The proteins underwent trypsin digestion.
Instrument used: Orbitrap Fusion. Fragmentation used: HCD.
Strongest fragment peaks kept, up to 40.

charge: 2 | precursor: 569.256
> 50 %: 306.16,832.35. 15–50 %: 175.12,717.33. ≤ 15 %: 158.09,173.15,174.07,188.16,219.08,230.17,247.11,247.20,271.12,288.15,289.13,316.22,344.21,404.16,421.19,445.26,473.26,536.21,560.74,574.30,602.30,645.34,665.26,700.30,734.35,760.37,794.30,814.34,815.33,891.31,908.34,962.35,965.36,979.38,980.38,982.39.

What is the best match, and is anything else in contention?
[TMT6plex]-NEEDDMR (prob. 0.99)

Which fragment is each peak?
{"y2": 306.16, "b5": 832.35, "b4": 717.33, "y1": 175.12, "cleaved tag": 230.17, "y3": 421.19, "b2": 473.26, "y2-NH3": 289.13, "b1": 344.21, "b3": 602.30, "y1-NH3": 158.09, "a2": 445.26, "b5-NH3": 815.33, "y5": 665.26, "a1": 316.22, "a3": 574.30, "y4": 536.21, "b5-H2O": 814.34, "y6": 794.30, "b4-NH3": 700.30, "y3-NH3": 404.16, "y2-H2O": 288.15, "parent-NH3(2+)": 560.74}

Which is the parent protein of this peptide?
Nucleobindin-1 (Nucb1, Q63083), residues 280 to 286.

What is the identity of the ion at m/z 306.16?
That's y2 at m/z 306.16, in other words the last 2 residues (MR), charge 1+.

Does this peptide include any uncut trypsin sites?
Zero missed sites.